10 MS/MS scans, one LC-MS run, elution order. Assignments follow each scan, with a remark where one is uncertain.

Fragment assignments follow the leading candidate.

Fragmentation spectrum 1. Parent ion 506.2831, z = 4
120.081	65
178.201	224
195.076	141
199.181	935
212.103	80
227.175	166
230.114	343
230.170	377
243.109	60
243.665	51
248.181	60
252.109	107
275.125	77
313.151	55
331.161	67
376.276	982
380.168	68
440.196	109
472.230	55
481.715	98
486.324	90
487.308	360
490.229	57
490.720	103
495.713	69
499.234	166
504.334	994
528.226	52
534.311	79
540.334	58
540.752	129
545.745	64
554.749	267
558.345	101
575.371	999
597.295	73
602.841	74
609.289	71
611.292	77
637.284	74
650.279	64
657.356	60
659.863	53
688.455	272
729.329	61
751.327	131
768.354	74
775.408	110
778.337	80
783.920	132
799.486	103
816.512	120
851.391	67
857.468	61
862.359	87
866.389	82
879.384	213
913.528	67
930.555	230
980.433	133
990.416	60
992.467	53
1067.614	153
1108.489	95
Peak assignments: F immonium = 120.081, a2 = 199.181, internal TQ-H2O = 212.103, b2 = 227.175, internal TQ = 230.114, cleaved tag = 230.170, internal NQ = 243.109, internal NH = 252.109, internal HH = 275.125, internal TQT-H2O = 313.151, internal TQT = 331.161, y1 = 376.276, internal HNQ = 380.168, y2-H2O = 486.324, y2-NH3 = 487.308, y2 = 504.334, y7^2 = 534.311, y3-NH3 = 558.345, y3 = 575.371, y8^2 = 602.841, y9^2 = 659.863, y4 = 688.455, y11-NH3^2 = 775.408, y11^2 = 783.920, y5-NH3 = 799.486, y5 = 816.512, y6-NH3 = 913.528, y6 = 930.555, y7 = 1067.614
Peptide matches:
  LITQTFNHHNQLAQK(tmt), 0.99
Monoisotopic mass: 2021.1009 Da
From protein: Nuclear migration protein nudC (Nudc, O35685)
Location: 54-68
Protein's organism: Mus musculus
Stretches of unproven order: T3-Q4, T5-F6

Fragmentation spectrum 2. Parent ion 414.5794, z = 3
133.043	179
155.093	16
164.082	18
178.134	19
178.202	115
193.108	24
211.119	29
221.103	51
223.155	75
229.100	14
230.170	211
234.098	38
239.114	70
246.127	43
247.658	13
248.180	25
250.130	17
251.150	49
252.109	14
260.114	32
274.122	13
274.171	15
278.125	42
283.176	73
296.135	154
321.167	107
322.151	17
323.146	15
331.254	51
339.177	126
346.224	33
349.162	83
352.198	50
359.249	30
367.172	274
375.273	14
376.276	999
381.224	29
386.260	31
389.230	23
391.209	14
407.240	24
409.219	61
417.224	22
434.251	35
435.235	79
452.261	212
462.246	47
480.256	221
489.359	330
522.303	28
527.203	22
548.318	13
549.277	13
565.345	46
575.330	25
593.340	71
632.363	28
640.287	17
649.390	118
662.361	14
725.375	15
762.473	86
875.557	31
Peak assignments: C(cam) immonium = 133.043, internal TH-CO = 211.119, internal TH-H2O = 221.103, internal HI-CO = 223.155, cleaved tag = 230.170, internal TH = 239.114, internal LC(cam)-CO = 246.127, internal HI = 251.150, internal LC(cam) = 274.122, internal GTH-H2O = 278.125, internal GTH = 296.135, a4 = 339.177, b4-H2O = 349.162, internal THI = 352.198, y1-NH3 = 359.249, b4 = 367.172, y1 = 376.276, internal GTHI = 409.219, a5 = 452.261, b5-H2O = 462.246, b5 = 480.256, y2 = 489.359, a6 = 565.345, b6-H2O = 575.330, b6 = 593.340, y3-NH3 = 632.363, y3 = 649.390, y4 = 762.473, y5 = 875.557
Peptide matches:
  AGTHILC(cam)IK(tmt), 0.99
Monoisotopic mass: 1240.7165 Da
Stretches of unproven order: A1-H4

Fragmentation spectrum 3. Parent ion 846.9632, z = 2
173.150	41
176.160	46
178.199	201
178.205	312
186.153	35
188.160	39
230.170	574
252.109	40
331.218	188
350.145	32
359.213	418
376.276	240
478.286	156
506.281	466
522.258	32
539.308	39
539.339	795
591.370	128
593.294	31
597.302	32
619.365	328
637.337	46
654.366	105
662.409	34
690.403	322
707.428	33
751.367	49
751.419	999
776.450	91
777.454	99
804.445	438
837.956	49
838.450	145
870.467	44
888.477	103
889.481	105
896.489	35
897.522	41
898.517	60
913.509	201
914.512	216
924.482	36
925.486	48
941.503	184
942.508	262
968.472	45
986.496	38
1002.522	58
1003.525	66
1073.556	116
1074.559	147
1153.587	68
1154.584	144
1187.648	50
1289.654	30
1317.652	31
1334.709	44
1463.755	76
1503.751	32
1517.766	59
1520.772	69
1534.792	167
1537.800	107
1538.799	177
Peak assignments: cleaved tag = 230.170, internal NH = 252.109, a1 = 331.218, internal HPD = 350.145, b1 = 359.213, y1 = 376.276, a2 = 478.286, b2 = 506.281, y2 = 539.339, a3 = 591.370, b3 = 619.365, y3-NH3 = 637.337, y3 = 654.366, a4 = 662.409, b4 = 690.403, y4 = 751.419, a5 = 776.450, a5 M+1 = 777.454, b5 = 804.445, precursor-NH3^2 = 837.956, precursor-NH3^2 M+1 = 838.450, y5-H2O = 870.467, y5 = 888.477, y5 M+1 = 889.481, a6 = 913.509, a6 M+1 = 914.512, b6-NH3 = 924.482, b6-NH3 M+1 = 925.486, b6 = 941.503, b6 M+1 = 942.508, y6 = 1002.522, y6 M+1 = 1003.525, y7 = 1073.556, y7 M+1 = 1074.559, b8 = 1153.587, b8 M+1 = 1154.584
Peptide matches:
  (tmt)-EFIANHPDYK(tmt) isolated at M+1, 0.99
Monoisotopic mass: 1690.9085 Da
From protein: Glutamate--cysteine ligase catalytic subunit (Gclc, P97494)
Location: 579-588
Protein's organism: Mus musculus
Stretches of unproven order: none

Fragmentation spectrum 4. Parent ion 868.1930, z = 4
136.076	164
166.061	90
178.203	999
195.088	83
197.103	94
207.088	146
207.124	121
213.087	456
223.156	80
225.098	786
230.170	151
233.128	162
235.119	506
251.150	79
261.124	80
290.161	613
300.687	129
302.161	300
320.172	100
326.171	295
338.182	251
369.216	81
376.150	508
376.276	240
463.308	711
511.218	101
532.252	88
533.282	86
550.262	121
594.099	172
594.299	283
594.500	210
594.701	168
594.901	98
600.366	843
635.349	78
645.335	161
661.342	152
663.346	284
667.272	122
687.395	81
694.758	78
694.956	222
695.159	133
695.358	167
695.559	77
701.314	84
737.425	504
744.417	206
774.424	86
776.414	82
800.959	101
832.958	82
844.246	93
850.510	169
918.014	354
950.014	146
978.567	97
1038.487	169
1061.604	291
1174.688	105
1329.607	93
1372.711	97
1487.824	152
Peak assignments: Y immonium = 136.076, a2 = 197.103, b2-H2O = 207.088, internal PH-CO = 207.124, internal PD = 213.087, internal HI-CO = 223.156, b2 = 225.098, cleaved tag = 230.170, internal PY-CO = 233.128, internal PH = 235.119, internal HI = 251.150, internal PY = 261.124, y3^2 = 300.687, b3-H2O = 320.172, internal LPD = 326.171, b3 = 338.182, y4^2 = 369.216, internal PYD = 376.150, y1 = 376.276, y2 = 463.308, b5-H2O = 532.252, internal PHINA = 533.282, b5 = 550.262, y3 = 600.366, a6 = 635.349, b6-H2O = 645.335, internal PHINAQ = 661.342, b6 = 663.346, internal PYDYGA = 667.272, internal PDLPYD = 701.314, y4 = 737.425, y11-CH4SO^2 = 744.417, y11^2 = 776.414, y12-CH4SO^2 = 800.959, y12^2 = 832.958, y5 = 850.510, y14-CH4SO^2 = 918.014, y14^2 = 950.014, y6 = 978.567, b9 = 1038.487, y7-CH4SO = 1061.604, y8-CH4SO = 1174.688, b12 = 1329.607, y11-CH4SO = 1487.824
Peptide matches:
  HSLPDLPYDYGALEPHINAQIM(ox)QLHHSK(tmt), 0.99
Monoisotopic mass: 3468.7451 Da
From protein: Superoxide dismutase [Mn], mitochondrial (Sod2, P09671)
Location: 26-53
Protein's organism: Mus musculus
Stretches of unproven order: H1-S2, P4-D5, P7-D9, Y10-A12, L13-E14, P15-H16, N18-M22

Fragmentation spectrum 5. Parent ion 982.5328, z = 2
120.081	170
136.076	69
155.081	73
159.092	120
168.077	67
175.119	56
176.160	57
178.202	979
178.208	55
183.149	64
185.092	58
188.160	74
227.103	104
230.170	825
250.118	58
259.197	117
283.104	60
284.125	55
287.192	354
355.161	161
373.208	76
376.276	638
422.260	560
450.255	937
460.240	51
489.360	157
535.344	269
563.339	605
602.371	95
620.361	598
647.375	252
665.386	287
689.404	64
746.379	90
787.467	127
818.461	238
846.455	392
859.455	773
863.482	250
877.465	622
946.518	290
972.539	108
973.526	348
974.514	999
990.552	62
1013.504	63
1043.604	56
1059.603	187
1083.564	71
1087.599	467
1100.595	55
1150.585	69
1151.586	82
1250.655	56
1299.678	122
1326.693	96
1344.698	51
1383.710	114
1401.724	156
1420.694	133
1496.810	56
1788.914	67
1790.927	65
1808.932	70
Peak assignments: none made
Peptide matches: not identified

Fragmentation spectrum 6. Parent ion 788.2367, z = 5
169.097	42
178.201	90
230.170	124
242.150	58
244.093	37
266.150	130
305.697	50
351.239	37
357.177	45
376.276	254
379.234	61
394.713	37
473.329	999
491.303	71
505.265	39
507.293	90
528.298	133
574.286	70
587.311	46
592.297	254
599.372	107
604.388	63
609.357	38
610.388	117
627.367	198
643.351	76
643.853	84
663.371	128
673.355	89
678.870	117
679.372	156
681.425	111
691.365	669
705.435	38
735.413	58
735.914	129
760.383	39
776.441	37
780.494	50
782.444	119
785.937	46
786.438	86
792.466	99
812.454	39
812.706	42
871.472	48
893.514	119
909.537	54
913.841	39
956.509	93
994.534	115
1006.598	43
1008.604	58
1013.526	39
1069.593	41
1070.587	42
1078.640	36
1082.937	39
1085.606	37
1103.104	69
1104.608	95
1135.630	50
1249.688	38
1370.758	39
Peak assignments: internal PA = 169.097, cleaved tag = 230.170, internal LQ = 242.150, internal QD = 244.093, internal PPA = 266.150, y3^2 = 305.697, internal LQD = 357.177, y1 = 376.276, internal PPAL = 379.234, y2 = 473.329, b3 = 505.265, internal PPALQ = 507.293, b4-CH4SO = 528.298, b4-H2O = 574.286, b4 = 592.297, y3 = 610.388, b5-CH4SO = 627.367, a5 = 663.371, b5-H2O = 673.355, y4 = 681.425, b5 = 691.365, y12-H2O^2 = 776.441, y5 = 780.494, y6 = 909.537, b8 = 956.509, y7 = 1008.604, b9 = 1069.593, b9 M+1 = 1070.587
Peptide matches:
  (tmt)-M(ox)AGSVPPALQLQDLTALEERHPDLVVEVAHPK(tmt) isolated at M+2, 0.90
Monoisotopic mass: 3934.1392 Da
From protein: Aspartate dehydrogenase domain-containing protein (Aspdh, Q9DCQ2)
Location: 51-82
Protein's organism: Mus musculus
Stretches of unproven order: M1-G3, P6-A8, Q10-V25

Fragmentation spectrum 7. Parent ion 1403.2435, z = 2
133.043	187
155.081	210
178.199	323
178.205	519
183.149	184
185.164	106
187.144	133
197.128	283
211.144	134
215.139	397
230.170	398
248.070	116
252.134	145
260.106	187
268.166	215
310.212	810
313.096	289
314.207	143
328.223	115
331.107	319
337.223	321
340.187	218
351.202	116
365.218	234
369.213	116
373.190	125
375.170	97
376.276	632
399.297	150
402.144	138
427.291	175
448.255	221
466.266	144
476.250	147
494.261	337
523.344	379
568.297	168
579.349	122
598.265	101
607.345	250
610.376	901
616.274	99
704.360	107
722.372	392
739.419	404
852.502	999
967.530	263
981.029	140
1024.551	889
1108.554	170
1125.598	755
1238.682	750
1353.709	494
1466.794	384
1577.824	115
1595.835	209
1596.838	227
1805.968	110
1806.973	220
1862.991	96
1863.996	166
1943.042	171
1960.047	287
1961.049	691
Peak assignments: C(cam) immonium = 133.043, internal PG = 155.081, internal PL-CO = 183.149, a2 = 187.144, b2-H2O = 197.128, internal PL = 211.144, b2 = 215.139, cleaved tag = 230.170, internal C(cam)S = 248.070, internal PGP = 252.134, internal VC(cam) = 260.106, internal GPL = 268.166, b3-H2O = 310.212, internal TLV = 314.207, b3 = 328.223, internal PLE = 340.187, internal PGPL = 365.218, internal LVC(cam) = 373.190, y1 = 376.276, a4 = 399.297, b4 = 427.291, internal PGPLE = 494.261, y2 = 523.344, internal PLELD = 568.297, internal PGPLEL = 607.345, y3 = 610.376, y4 = 739.419, y5 = 852.502, y6 = 967.530, y7 = 1024.551, y8 = 1125.598, y9 = 1238.682, y10 = 1353.709, y11 = 1466.794, y12-H2O = 1577.824, y12 = 1595.835, y12 M+1 = 1596.838, y14 = 1805.968, y14 M+1 = 1806.973, y15 = 1862.991, y15 M+1 = 1863.996, y16 = 1960.047
Peptide matches:
  LTLVC(cam)STAPGPLELDLTGDLESFK(tmt), 0.99
Monoisotopic mass: 2804.4721 Da
From protein: Rho GDP-dissociation inhibitor 1 (Arhgdia, Q99PT1)
Location: 75-98
Protein's organism: Mus musculus
Stretches of unproven order: L1-T2, C5-A8, P11-L12

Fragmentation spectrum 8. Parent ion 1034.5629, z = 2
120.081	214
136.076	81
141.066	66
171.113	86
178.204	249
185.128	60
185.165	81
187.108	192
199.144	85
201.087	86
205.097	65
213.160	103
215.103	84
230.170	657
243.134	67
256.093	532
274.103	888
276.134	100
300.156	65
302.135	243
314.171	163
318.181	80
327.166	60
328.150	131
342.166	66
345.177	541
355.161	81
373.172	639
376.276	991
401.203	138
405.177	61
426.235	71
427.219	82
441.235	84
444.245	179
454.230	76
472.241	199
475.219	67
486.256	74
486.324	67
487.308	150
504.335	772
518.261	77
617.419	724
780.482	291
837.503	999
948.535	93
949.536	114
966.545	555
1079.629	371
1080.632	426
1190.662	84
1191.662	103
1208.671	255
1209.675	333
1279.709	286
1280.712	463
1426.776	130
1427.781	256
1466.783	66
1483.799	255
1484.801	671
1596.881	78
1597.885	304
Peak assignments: F immonium = 120.081, Y immonium = 136.076, b2-H2O = 141.066, internal LG = 171.113, internal VL-CO = 185.165, internal DV-CO = 187.108, internal VV = 199.144, internal AE = 201.087, internal GF = 205.097, internal VL = 213.160, internal DV = 215.103, cleaved tag = 230.170, internal EL = 243.134, b3-H2O = 256.093, b3 = 274.103, internal GFA = 276.134, internal LEG = 300.156, internal SDV = 302.135, internal DVV = 314.171, internal LGF = 318.181, a4 = 345.177, b4-H2O = 355.161, b4 = 373.172, y1 = 376.276, internal SDVV = 401.203, internal GFAE = 405.177, a5 = 444.245, b5-H2O = 454.230, b5 = 472.241, y2-H2O = 486.324, y2-NH3 = 487.308, y2 = 504.335, y3 = 617.419, y4 = 780.482, y5 = 837.503, y6-H2O = 948.535, y6 = 966.545, y7 = 1079.629, y7 M+1 = 1080.632, y8-H2O = 1190.662, y8-H2O M+1 = 1191.662, y8 = 1208.671, y8 M+1 = 1209.675, y9 = 1279.709, y10 = 1426.776, y11-NH3 = 1466.783, y11 = 1483.799, y12 = 1596.881
Peptide matches:
  ASDVVLGFAELEGYLQK(tmt), 0.99
Monoisotopic mass: 2067.1091 Da
From protein: Galactose mutarotase (Galm, Q8K157)
Location: 52-68
Protein's organism: Mus musculus
Stretches of unproven order: A1-D3

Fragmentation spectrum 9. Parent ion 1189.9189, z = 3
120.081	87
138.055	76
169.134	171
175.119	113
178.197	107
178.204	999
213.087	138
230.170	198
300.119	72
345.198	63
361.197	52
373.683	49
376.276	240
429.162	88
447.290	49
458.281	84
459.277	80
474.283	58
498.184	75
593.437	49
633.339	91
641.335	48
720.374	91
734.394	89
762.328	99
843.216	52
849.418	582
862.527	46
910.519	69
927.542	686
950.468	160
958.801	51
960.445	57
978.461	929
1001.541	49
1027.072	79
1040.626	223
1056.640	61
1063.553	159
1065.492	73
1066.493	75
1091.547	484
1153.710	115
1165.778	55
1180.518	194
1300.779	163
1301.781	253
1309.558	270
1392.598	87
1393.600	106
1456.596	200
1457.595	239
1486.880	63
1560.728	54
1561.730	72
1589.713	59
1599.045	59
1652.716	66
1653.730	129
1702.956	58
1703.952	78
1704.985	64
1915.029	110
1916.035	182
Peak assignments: F immonium = 120.081, y1 = 175.119, internal PD = 213.087, cleaved tag = 230.170, internal PDS = 300.119, y2 = 361.197, internal PDSE = 429.162, b2 = 459.277, y3 = 474.283, b4 = 633.339, b5 = 720.374, b6 = 849.418, y8-NH3 = 910.519, y8 = 927.542, a7 = 950.468, b7-H2O = 960.445, b7 = 978.461, y9 = 1040.626, b8 = 1065.492, b8 M+1 = 1066.493, y10 = 1153.710, b9 = 1180.518, y11 = 1300.779, y11 M+1 = 1301.781, b10 = 1309.558, b11-CH4SO = 1392.598, b11-CH4SO M+1 = 1393.600, b11 = 1456.596, b11 M+1 = 1457.595, y13 = 1486.880, b13 = 1652.716, b13 M+1 = 1653.730, y15 = 1702.956, y15 M+1 = 1703.952, y17 = 1915.029, y17 M+1 = 1916.035
Peptide matches:
  (tmt)-QTSSSEESDEM(ox)PVPDSESVFIIPGSVLLWR isolated at M+1, 0.99
Monoisotopic mass: 3565.7337 Da
From protein: Oxysterol-binding protein-related protein 1 (Osbpl1a, Q91XL9)
Location: 806-835
Protein's organism: Mus musculus
Stretches of unproven order: Q1-T2, P12-V13, P14-D15, S16-E17, S18-V19, P23-L27

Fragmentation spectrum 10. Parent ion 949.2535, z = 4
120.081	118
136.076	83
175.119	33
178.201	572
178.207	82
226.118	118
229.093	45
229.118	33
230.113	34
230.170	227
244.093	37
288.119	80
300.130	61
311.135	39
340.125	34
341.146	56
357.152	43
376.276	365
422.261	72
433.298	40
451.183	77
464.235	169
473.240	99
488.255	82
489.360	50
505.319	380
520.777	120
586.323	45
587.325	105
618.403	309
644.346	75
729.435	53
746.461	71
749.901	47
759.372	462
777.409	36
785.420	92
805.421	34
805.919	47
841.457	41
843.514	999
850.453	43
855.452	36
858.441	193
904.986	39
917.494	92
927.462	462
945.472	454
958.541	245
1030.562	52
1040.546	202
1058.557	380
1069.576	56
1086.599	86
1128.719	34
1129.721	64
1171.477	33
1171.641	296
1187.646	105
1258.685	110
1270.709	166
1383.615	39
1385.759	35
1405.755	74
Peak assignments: F immonium = 120.081, Y immonium = 136.076, internal PQ = 226.118, internal NN = 229.093, internal EV = 229.118, internal TQ = 230.113, cleaved tag = 230.170, internal QD = 244.093, internal TAD = 288.119, internal NNA = 300.130, internal QDP = 341.146, internal NNAG = 357.152, y1 = 376.276, y5^2 = 422.261, internal YTAD = 451.183, b2 = 488.255, y2 = 505.319, b3 = 587.325, y3 = 618.403, b4 = 644.346, y4-NH3 = 729.435, y4 = 746.461, b5 = 759.372, y5 = 843.514, b6 = 858.441, b7-H2O = 927.462, b7 = 945.472, y6 = 958.541, a8 = 1030.562, b8-H2O = 1040.546, b8 = 1058.557, y7-NH3 = 1069.576, y7 = 1086.599, b9 = 1171.641, y8 = 1187.646, y9 = 1258.685, b10 = 1270.709, y10 = 1405.755
Peptide matches:
  (tmt)-EEVGDVSILVNNAGVVYTADLFATQDPQIEK(tmt) isolated at M+1, 0.99
Monoisotopic mass: 3791.9875 Da
From protein: Estradiol 17-beta-dehydrogenase 11 (Hsd17b11, Q9EQ06)
Location: 109-139
Protein's organism: Mus musculus
Stretches of unproven order: E1-E2, N11-L21

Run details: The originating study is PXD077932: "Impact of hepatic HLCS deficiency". In terms of species, the sample is from Mus musculus. Recorded for this sample: run type: fraction series; material: liver; genotype: Hlcs floxed; time: 24 h fasted; tmt mix: eGFP-injected control and iCre-injected Hlcs liver knockout; fraction: 3. Digestion enzyme: trypsin. Setup: Orbitrap Fusion Lumos, HCD.